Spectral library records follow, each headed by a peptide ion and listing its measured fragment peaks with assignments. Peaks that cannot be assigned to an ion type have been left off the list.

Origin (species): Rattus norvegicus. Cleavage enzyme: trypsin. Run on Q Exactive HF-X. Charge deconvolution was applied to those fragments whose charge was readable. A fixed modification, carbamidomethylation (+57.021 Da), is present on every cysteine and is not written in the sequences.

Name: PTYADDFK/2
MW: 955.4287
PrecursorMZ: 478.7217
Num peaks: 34
101.108 28 K immonium
120.081 515 F immonium
129.102 628 y1-18
130.086 297 y1-17
136.076 385 Y immonium
147.113 554 y1
171.113 743 a2
181.097 255 b2-18
187.072 28 internal-AD
199.108 344 b2
207.113 145 internal-YA-28
231.063 31 internal-DD
235.109 198 internal-YA
237.124 253 internal-TY-28
247.107 52 internal-TY-18
265.119 223 internal-TY
294.182 999 y2
302.098 150 internal-ADD
344.157 85 b3-18
350.133 88 internal-YAD
362.173 46 b3
378.133 30 internal-DDF
391.198 29 y3-18
409.209 244 y3
465.161 190 internal-YADD
506.227 33 y4-18
524.235 188 y4
578.248 31 y5-17
595.273 345 y5
663.261 54 b6
740.319 26 y6-18
758.339 457 y6
841.370 36 y7-18
859.384 515 y7
ID confidence: confident

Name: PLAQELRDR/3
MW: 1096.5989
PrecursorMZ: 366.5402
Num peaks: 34
101.071 62 Q immonium
102.057 11 E immonium
112.087 73 R-17 immonium
157.108 12 y1-18
157.134 82 internal-LA-28
158.092 15 y1-17
172.108 11 internal-AQ-28
175.119 319 y1
183.149 415 a2
185.129 49 internal-LA
200.103 87 internal-AQ
211.145 73 b2
271.659 21 y4-17(2+)
273.121 17 y2-17
282.182 25 b3
290.146 58 y2
329.146 24 internal-AQE
344.693 24 y5(2+)
385.219 15 internal-LRD
400.210 34 y6-17(2+)
429.220 51 y3-17
435.723 15 y7-17(2+)
491.768 13 y8-18(2+)
492.274 29 y8-17(2+)
542.302 84 y4-17
559.330 230 y4
670.369 14 y5-18
671.351 135 y5-17
688.375 19 y5
799.401 54 y6-17
816.430 68 y6
870.443 73 y7-17
887.468 833 y7
1000.553 999 y8
ID confidence: confident

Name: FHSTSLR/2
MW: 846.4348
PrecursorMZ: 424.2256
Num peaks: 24
110.072 710 H immonium
112.087 28 R-17 immonium
120.081 434 F immonium
157.109 17 y1-18
158.092 70 y1-17
161.094 14 internal-ST-28
173.128 30 internal-SL-28
175.119 306 y1
189.088 26 internal-ST
201.125 47 internal-SL
225.097 75 internal-HS
257.141 231 a2
271.176 44 y2-17
285.134 520 b2
354.152 20 b3-18
358.208 46 y3-17
375.232 34 y3
458.274 15 y4-18
476.283 200 y4
545.307 63 y5-18
546.294 27 y5-17
563.315 999 y5
682.363 292 y6-18
700.373 343 y6
ID confidence: confident